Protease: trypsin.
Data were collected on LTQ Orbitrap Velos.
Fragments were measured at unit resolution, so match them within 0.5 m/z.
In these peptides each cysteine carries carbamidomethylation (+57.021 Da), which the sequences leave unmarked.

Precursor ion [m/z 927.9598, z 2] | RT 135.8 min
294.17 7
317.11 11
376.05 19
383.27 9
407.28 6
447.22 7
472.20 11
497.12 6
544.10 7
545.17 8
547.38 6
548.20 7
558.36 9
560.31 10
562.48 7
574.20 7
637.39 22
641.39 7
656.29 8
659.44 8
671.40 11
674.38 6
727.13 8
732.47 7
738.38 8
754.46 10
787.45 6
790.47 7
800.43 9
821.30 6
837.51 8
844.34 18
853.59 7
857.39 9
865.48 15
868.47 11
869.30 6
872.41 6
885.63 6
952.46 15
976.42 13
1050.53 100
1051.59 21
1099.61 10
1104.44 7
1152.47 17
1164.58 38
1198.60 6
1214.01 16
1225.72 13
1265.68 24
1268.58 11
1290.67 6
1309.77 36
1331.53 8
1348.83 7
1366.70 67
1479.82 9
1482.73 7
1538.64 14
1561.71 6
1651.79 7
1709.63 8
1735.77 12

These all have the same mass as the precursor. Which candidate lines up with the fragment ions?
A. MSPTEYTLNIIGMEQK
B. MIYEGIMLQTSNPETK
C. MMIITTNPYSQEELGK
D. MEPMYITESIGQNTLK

Answer: C
Matched b and y ions stand at 2 for A, 1 for B, 11 for C and 1 for D.

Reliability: firm, 99%
Identified fragments:
y3: 317.11
b3: 376.05
y5-NH3: 558.36
a5: 562.48
b6-NH3: 674.38
b7-H2O: 787.45
y7: 790.47
y15-H2O++: 853.59
y9: 1050.53
y9 isotope: 1051.59
b10: 1152.47
y10: 1164.58
y11: 1265.68
y12: 1366.70
y13: 1479.82
b13: 1538.64
b14: 1651.79